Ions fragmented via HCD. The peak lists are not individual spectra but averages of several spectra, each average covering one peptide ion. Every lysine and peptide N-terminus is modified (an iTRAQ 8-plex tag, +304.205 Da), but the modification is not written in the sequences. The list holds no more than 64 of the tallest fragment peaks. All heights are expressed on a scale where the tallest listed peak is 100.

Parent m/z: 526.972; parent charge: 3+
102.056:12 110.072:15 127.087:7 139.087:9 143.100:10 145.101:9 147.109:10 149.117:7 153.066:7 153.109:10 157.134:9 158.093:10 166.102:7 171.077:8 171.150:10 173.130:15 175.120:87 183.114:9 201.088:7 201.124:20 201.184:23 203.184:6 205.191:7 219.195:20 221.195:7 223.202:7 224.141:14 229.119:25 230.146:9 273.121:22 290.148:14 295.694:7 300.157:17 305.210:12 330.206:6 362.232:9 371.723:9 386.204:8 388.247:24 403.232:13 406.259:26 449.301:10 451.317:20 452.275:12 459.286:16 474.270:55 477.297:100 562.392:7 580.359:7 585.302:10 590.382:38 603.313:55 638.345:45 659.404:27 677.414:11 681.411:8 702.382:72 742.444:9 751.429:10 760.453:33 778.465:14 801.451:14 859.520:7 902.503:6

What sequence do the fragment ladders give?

Since the precursor at m/z 526.972 has charge 3+, its neutral mass is 1577.894 Da.

With water plus a proton (19.018) as the starting point, the y ladder from the C-terminus reads:
y1 175.120: +156.102 = R
y2 290.148: +115.028 = D
y3 403.232: +113.084 = L/I
y4 474.270: +71.038 = A
y5 603.313: +129.043 = E
y6 702.382: +99.069 = V
y7 801.451: +99.069 = V
y8 902.503: +101.052 = T
Between the last y ion and the whole peptide (MH+): 676.40 = a stretch that the mass alone does not identify

From the N-terminus, the b series, with one proton (1.007) as its origin:
b1 406.259: +405.252 = T with the terminal +304.21
b2 477.297: +71.038 = A
b3 590.382: +113.085 = L/I
b4 677.414: +87.032 = S
b5 778.465: +101.051 = T

TALSTVVEAIDR is the matched peptide, and its calculated mass is 1577.893 Da. The mass differences alone cannot distinguish L from I.

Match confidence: 0.99
Matched peaks:
  102.06 E immonium
  158.09 y1-NH3
  173.13 LS-CO internal
  175.12 y1
  183.11 LS-H2O internal
  201.09 EA internal
  201.12 LS internal
  229.12 VE internal
  273.12 y2-NH3
  290.15 y2
  300.16 VEA internal
  305.21 tag ion
  386.20 y3-NH3
  403.23 y3
  406.26 b1
  449.30 a2
  459.29 b2-H2O
  474.27 y4
  477.30 b2
  562.39 a3
  585.30 y5-H2O
  590.38 b3
  603.31 y5
  659.40 b4-H2O
  677.41 b4
  702.38 y6
  760.45 b5-H2O
  778.47 b5
  801.45 y7
  859.52 b6-H2O
  902.50 y8